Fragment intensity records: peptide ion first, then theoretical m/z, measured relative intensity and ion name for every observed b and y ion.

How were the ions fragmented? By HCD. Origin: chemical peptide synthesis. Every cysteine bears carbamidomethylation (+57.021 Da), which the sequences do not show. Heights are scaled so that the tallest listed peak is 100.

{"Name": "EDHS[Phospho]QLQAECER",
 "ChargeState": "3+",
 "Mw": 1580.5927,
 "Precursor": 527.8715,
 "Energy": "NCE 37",
 "ions": [[175.119, 31, "y1"], [304.162, 9, "y2"], [382.136, 10, "b3"], [464.192, 39, "y3"], [593.235, 44, "y4"], [664.272, 100, "y5"], [677.193, 9, "b5"], [790.277, 6, "b6"], [792.331, 25, "y6"]]}

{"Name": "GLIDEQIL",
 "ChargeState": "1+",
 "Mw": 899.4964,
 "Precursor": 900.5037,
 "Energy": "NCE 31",
 "ions": [[132.102, 27, "y1"], [171.113, 40, "b2"], [284.197, 47, "b3"], [399.224, 71, "b4"], [528.266, 47, "b5"], [656.325, 100, "b6"], [769.409, 30, "b7"]]}

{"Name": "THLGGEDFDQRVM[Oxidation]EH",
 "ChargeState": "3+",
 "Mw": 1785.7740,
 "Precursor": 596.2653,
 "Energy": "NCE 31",
 "ions": [[156.077, 34, "y1"], [239.114, 100, "b2"], [285.119, 6, "y2"], [352.198, 35, "b3"], [408.195, 31, "y6²⁺"], [409.219, 3, "b4"], [432.155, 4, "y3"], [531.223, 2, "y4"], [539.243, 11, "y8²⁺"], [595.283, 2, "b6"], [596.756, 4, "y9²⁺"], [628.786, 1, "b11²⁺"], [661.278, 2, "y10²⁺"], [678.321, 2, "b12²⁺"], [689.788, 6, "y11²⁺"], [710.310, 7, "b7"], [718.299, 45, "y12²⁺"], [751.838, 4, "b13²⁺"], [774.841, 53, "y13²⁺"], [815.383, 4, "y6"], [816.360, 5, "b14²⁺"], [930.410, 3, "y7"], [972.406, 6, "b9"], [1077.478, 1, "y8"], [1192.505, 1, "y9"]]}

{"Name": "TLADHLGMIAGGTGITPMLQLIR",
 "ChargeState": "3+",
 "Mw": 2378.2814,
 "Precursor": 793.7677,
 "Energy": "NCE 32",
 "ions": [[175.119, 7, "y1"], [215.139, 9, "b2"], [288.203, 3, "y2"], [401.287, 5, "y3"], [435.765, 26, "y7²⁺"], [486.289, 12, "y8²⁺"], [512.268, 2, "b10²⁺"], [529.346, 8, "y4"], [538.262, 4, "b5"], [540.779, 1, "b11²⁺"], [569.290, 1, "b12²⁺"], [642.430, 13, "y5"], [648.324, 3, "b14²⁺"], [651.346, 10, "b6"], [708.367, 8, "b7"], [755.390, 4, "b16²⁺"], [773.470, 9, "y6"], [839.408, 21, "b8"], [870.523, 100, "y7"], [952.492, 16, "b9"], [971.571, 54, "y8"], [1023.529, 15, "b10"], [1080.551, 7, "b11"], [1084.655, 9, "y9"], [1137.572, 8, "b12"], [1141.676, 14, "y10"], [1238.620, 3, "b13"], [1295.641, 15, "b14"], [1356.767, 2, "y13"], [1408.725, 4, "b15"], [1509.773, 1, "b16"]]}

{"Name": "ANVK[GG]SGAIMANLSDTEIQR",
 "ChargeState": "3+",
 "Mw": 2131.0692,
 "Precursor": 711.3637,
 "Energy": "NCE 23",
 "ions": [[175.119, 7, "y1"], [186.087, 26, "b2"], [285.156, 10, "b3"], [303.178, 11, "y2"], [416.262, 10, "y3"], [428.238, 4, "b8²⁺"], [481.251, 3, "y8²⁺"], [493.758, 7, "b9²⁺"], [527.294, 9, "b4"], [529.277, 8, "b10²⁺"], [538.273, 2, "y9²⁺"], [545.304, 9, "y4"], [573.791, 3, "y10²⁺"], [586.298, 7, "b11²⁺"], [614.326, 3, "b5"], [639.311, 3, "y11²⁺"], [642.840, 9, "b12²⁺"], [646.352, 20, "y5"], [742.384, 11, "b7"], [761.379, 37, "y6"], [848.411, 100, "y7"], [855.468, 23, "b8"], [924.468, 3, "y16²⁺"], [961.495, 17, "y8"], [986.509, 10, "b9"], [1057.546, 8, "b10"], [1075.538, 16, "y9"], [1146.575, 7, "y10"], [1171.589, 8, "b11"]]}

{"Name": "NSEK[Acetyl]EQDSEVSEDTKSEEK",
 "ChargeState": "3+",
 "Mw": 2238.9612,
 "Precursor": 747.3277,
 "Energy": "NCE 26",
 "ions": [[147.113, 4, "y1"], [202.082, 21, "b2"], [276.155, 5, "y2"], [331.125, 8, "b3"], [501.230, 5, "b4"], [526.741, 20, "y9²⁺"], [545.220, 4, "b9²⁺"], [684.312, 21, "y12²⁺"], [721.373, 4, "y6"], [741.826, 28, "y13²⁺"], [805.855, 45, "y14²⁺"], [870.376, 85, "y15²⁺"], [955.429, 100, "y16²⁺"], [965.442, 5, "y8"], [1019.950, 55, "y17²⁺"], [1052.474, 32, "y9"], [1063.466, 6, "y18²⁺"], [1151.543, 13, "y10"]]}

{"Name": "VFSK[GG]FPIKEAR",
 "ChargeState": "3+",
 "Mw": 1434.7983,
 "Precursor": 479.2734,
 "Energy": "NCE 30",
 "ions": [[175.119, 4, "y1"], [246.156, 19, "y2"], [247.144, 10, "b2"], [334.176, 1, "b3"], [357.219, 6, "y6²⁺"], [375.199, 7, "y3"], [430.753, 11, "y7²⁺"], [503.294, 13, "y4"], [551.822, 17, "y8²⁺"], [595.338, 100, "y9²⁺"], [595.832, 60, "b9²⁺"], [616.378, 5, "y5"], [631.351, 1, "b10²⁺"], [668.872, 58, "y10²⁺"], [713.430, 74, "y6"], [860.499, 37, "y7"], [1102.637, 1, "y8"]]}

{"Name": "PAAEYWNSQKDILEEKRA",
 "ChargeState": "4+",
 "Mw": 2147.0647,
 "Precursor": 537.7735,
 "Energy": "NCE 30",
 "ions": [[169.097, 63, "b2"], [187.629, 4, "y3²⁺"], [240.134, 30, "b3"], [246.156, 9, "y2"], [252.150, 19, "y4²⁺"], [316.672, 7, "y5²⁺"], [369.177, 39, "b4"], [373.214, 18, "y6²⁺"], [374.251, 37, "y3"], [410.566, 1, "y10³⁺"], [429.756, 31, "y7²⁺"], [439.577, 14, "y11³⁺"], [477.591, 11, "y12³⁺"], [487.269, 13, "y8²⁺"], [503.294, 50, "y4"], [532.240, 64, "b5"], [539.618, 12, "y13³⁺"], [551.317, 34, "y9²⁺"], [593.972, 32, "y14³⁺"], [615.346, 18, "y10²⁺"], [632.336, 100, "y5"], [636.987, 26, "y15³⁺"], [645.791, 81, "b11²⁺"], [658.862, 72, "y11²⁺"], [660.666, 66, "y16³⁺"], [684.345, 43, "y17³⁺"], [702.333, 17, "b12²⁺"], [715.884, 88, "y12²⁺"], [718.320, 14, "b6"], [745.420, 38, "y6"], [808.923, 44, "y13²⁺"], [832.362, 6, "b7"], [858.504, 9, "y7"], [890.455, 37, "y14²⁺"], [919.394, 2, "b8"], [954.976, 18, "y15²⁺"], [973.531, 15, "y8"], [990.495, 3, "y16²⁺"], [1047.453, 2, "b9"], [1101.626, 5, "y9"], [1290.575, 2, "b11"]]}

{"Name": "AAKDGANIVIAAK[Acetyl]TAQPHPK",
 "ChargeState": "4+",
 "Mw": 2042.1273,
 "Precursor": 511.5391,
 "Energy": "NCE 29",
 "ions": [[143.081, 9, "b2"], [147.113, 9, "y1"], [191.116, 1, "y3²⁺"], [244.166, 46, "y2"], [314.656, 12, "b7²⁺"], [340.526, 2, "y9³⁺"], [371.198, 14, "b8²⁺"], [381.224, 7, "y3"], [386.203, 2, "b4"], [389.714, 2, "y7²⁺"], [420.732, 6, "b9²⁺"], [443.225, 5, "b5"], [474.767, 25, "y8²⁺"], [478.277, 53, "y4"], [510.285, 38, "y9²⁺"], [514.262, 12, "b6"], [545.804, 65, "y10²⁺"], [602.346, 90, "y11²⁺"], [606.336, 10, "y5"], [628.305, 100, "b7"], [651.880, 29, "y12²⁺"], [677.373, 31, "y6"], [708.422, 2, "y13²⁺"], [741.389, 66, "b8"], [778.421, 70, "y7"], [840.457, 14, "b9"], [948.526, 19, "y8"], [1019.563, 22, "y9"], [1090.600, 17, "y10"]]}

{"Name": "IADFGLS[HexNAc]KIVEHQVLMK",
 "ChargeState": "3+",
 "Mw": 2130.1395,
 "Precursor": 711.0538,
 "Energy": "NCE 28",
 "ions": [[147.113, 28, "y1"], [185.128, 100, "b2"], [278.153, 29, "y2"], [300.155, 89, "b3"], [378.215, 11, "y6²⁺"], [391.237, 48, "y3"], [442.737, 5, "y7²⁺"], [447.224, 5, "b4"], [490.306, 22, "y4"], [492.271, 6, "y8²⁺"], [504.245, 30, "b5"], [612.860, 5, "y10²⁺"], [617.329, 15, "b6"], [618.364, 23, "y5"], [755.423, 57, "y6"], [814.458, 4, "y12²⁺"], [842.969, 24, "y13²⁺"], [870.962, 5, "b14²⁺"], [884.466, 53, "y7"], [916.503, 22, "y14²⁺"], [974.016, 64, "y15²⁺"], [983.534, 55, "y8"], [1009.535, 42, "y16²⁺"], [1096.618, 44, "y9"], [1224.713, 14, "y10"]]}

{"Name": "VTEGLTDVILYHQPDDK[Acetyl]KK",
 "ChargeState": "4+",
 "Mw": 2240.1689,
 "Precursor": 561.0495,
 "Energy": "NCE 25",
 "ions": [[147.113, 3, "y1"], [201.123, 27, "b2"], [223.160, 2, "y3²⁺"], [387.187, 4, "b4"], [438.566, 6, "y10³⁺"], [445.313, 3, "y3"], [476.261, 17, "y11³⁺"], [500.271, 7, "b5"], [509.284, 8, "y12³⁺"], [519.272, 18, "y8²⁺"], [547.626, 3, "y13³⁺"], [560.340, 4, "y4"], [581.309, 13, "y14³⁺"], [600.804, 44, "y9²⁺"], [619.004, 4, "y15³⁺"], [638.011, 12, "y16³⁺"], [657.346, 100, "y10²⁺"], [675.367, 40, "y5"], [681.025, 16, "y17³⁺"], [713.888, 98, "y11²⁺"], [714.707, 26, "y18³⁺"], [716.346, 22, "b7"], [763.422, 31, "y12²⁺"], [772.420, 15, "y6"], [815.415, 14, "b8"], [820.936, 42, "y13²⁺"], [871.460, 47, "y14²⁺"], [900.479, 4, "y7"], [928.002, 4, "y15²⁺"], [928.499, 7, "b9"], [956.512, 27, "y16²⁺"], [1037.537, 3, "y8"], [1200.601, 2, "y9"]]}

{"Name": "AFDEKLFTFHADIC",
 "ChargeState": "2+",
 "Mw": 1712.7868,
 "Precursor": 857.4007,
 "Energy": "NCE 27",
 "ions": [[179.048, 27, "y1"], [219.113, 8, "b2"], [292.133, 19, "y2"], [334.140, 16, "b3"], [407.159, 4, "y3"], [463.182, 14, "b4"], [478.197, 7, "y4"], [591.277, 7, "b5"], [615.255, 22, "y5"], [618.806, 14, "b10²⁺"], [626.313, 4, "y10²⁺"], [654.325, 11, "b11²⁺"], [690.834, 14, "y11²⁺"], [704.361, 23, "b6"], [711.838, 100, "b12²⁺"], [748.348, 14, "y12²⁺"], [762.324, 11, "y6"], [768.380, 42, "b13²⁺"], [821.882, 4, "y13²⁺"], [851.430, 13, "b7"], [863.372, 18, "y7"], [952.477, 5, "b8"], [1010.440, 25, "y8"], [1099.546, 7, "b9"], [1123.524, 22, "y9"], [1236.605, 9, "b10"], [1251.619, 7, "y10"], [1307.642, 5, "b11"], [1380.662, 2, "y11"], [1422.669, 6, "b12"], [1495.689, 4, "y12"], [1535.753, 3, "b13"]]}

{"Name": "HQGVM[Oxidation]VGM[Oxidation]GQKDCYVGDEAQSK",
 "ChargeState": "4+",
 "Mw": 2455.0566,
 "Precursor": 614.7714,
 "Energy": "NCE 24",
 "ions": [[234.145, 4, "y2"], [266.125, 1, "b2"], [285.129, 13, "b5²⁺"], [334.663, 1, "b6²⁺"], [362.203, 1, "y3"], [363.174, 9, "b7²⁺"], [367.669, 1, "y7²⁺"], [417.204, 9, "y8²⁺"], [422.215, 7, "b4"], [433.241, 9, "y4"], [436.691, 4, "b8²⁺"], [487.541, 3, "b13³⁺"], [562.283, 9, "y5"], [569.250, 13, "b5"], [650.792, 4, "b12²⁺"], [668.318, 7, "b6"], [677.310, 12, "y6"], [725.340, 6, "b7"], [730.808, 30, "b13²⁺"], [734.332, 100, "y7"], [792.852, 9, "y14²⁺"], [812.339, 33, "b14²⁺"], [833.400, 19, "y8"], [861.873, 3, "b15²⁺"], [866.369, 6, "y15²⁺"], [872.375, 3, "b8"], [894.880, 4, "y16²⁺"]]}

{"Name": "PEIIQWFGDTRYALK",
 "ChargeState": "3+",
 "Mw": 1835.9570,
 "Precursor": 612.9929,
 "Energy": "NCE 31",
 "ions": [[147.113, 38, "y1"], [227.103, 100, "b2"], [260.197, 15, "y2"], [340.187, 51, "b3"], [376.227, 32, "y6²⁺"], [453.271, 7, "b4"], [535.785, 16, "y9²⁺"], [581.329, 20, "b5"], [628.825, 22, "y10²⁺"], [692.854, 21, "y11²⁺"], [749.396, 32, "y12²⁺"], [751.446, 26, "y6"], [767.409, 12, "b6"], [789.391, 4, "b13²⁺"], [805.938, 33, "y13²⁺"], [870.459, 26, "y14²⁺"], [923.495, 55, "y8"], [1070.563, 34, "y9"], [1256.642, 24, "y10"]]}